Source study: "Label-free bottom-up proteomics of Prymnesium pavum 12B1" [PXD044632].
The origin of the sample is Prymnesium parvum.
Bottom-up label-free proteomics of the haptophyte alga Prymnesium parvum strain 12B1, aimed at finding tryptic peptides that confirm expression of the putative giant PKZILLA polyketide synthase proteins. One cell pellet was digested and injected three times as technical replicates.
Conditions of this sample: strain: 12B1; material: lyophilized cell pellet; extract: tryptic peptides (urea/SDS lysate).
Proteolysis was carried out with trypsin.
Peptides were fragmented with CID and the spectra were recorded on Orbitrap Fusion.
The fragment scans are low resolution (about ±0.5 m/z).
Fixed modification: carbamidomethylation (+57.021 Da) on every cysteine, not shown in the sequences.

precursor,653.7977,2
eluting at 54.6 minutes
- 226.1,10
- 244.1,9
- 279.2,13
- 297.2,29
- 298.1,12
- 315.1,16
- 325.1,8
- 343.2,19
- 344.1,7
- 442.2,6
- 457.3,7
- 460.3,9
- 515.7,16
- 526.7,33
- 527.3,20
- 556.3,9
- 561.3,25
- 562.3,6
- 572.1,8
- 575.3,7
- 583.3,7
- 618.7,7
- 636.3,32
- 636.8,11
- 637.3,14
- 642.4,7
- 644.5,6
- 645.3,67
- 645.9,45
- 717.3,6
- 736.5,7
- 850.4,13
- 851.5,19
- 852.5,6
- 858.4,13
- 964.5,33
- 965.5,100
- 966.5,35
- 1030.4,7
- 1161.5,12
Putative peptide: ADGVNDCDSLLK (confidence 0.99)
Mods: only the fixed ones
Chemical formula: C52H87N15O22S
Monoisotopic mass: 1305.5871 Da
Precursor mass error: -4.8 ppm
Cleavages seen: 7 of 11
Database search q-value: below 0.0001
Precursor neutral mass: 1305.581 Da
Order not fixed by the main ion series: A1-D2, S9-K12
Ion assignments: {"964.5": "y8+", "561.3": "y10++", "343.2": "b4+", "315.1": "a4+", "850.4": "y7+", "226.1": "b3-H2O+", "244.1": "b3+", "460.3": "y4+", "572.1": "b6+", "325.1": "b4-H2O+", "575.3": "y5+", "1030.4": "b10-NH3+", "457.3": "b5+", "717.3": "y6-H2O+", "442.2": "y4-H2O+"}